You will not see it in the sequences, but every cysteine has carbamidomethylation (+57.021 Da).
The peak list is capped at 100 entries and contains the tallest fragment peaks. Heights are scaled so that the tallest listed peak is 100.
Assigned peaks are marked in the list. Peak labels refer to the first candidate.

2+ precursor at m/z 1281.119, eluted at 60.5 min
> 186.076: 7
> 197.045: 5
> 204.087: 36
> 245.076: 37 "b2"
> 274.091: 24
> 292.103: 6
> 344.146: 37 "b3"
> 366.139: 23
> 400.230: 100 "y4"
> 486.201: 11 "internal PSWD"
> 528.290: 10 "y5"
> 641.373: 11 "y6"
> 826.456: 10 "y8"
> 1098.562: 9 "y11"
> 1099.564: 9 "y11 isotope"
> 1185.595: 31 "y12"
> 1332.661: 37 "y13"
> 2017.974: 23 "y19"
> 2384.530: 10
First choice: DEVLSPSWDSLFSGSQGQLQPGAR
Probability correct: 90%
Close rivals: none
Modified residues: none
Intensity explained: 75%
Bonds covered: 10 of 23
From protein: Collagen alpha-1(XVIII) chain (Col18a1, P39061)
Species: Mus musculus
Observed mass: 2560.223 Da
Order taken from the database: D1-E2, L4-S5, P6-L11, G14-Q16, G17-Q18, P21-R24

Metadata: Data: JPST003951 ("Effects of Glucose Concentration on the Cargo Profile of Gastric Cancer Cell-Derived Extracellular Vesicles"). This one is from Mus musculus. Sample conditions: strain: GAN-KP gastric cancer cells; material: extracellular vesicles from conditioned medium. Digested with trypsin. MS instrument: Q Exactive.